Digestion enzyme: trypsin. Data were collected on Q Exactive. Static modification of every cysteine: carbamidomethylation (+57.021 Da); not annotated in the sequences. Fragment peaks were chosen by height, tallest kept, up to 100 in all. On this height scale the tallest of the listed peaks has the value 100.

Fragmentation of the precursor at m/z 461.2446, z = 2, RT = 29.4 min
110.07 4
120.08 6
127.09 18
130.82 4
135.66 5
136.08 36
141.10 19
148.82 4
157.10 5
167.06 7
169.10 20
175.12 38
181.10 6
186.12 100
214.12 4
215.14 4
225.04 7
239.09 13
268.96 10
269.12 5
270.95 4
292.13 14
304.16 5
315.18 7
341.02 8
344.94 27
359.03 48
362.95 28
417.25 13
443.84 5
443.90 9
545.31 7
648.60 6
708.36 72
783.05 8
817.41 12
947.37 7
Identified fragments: 175.12 is y1 | 304.16 is y2 | 417.25 is y3 | 545.31 is y4 | 708.36 is y5 | 214.12 is b2 | 186.12 is a2 | 292.13 is internal YQ | 136.08 is imm. Y
Match: NVYQIER
Reliability: confident
Alternative assignments: -
Elemental formula: C40H64N12O13
Error: +3.3 ppm
Bonds covered: 5 of 6
Stretches of unproven order: N1-V2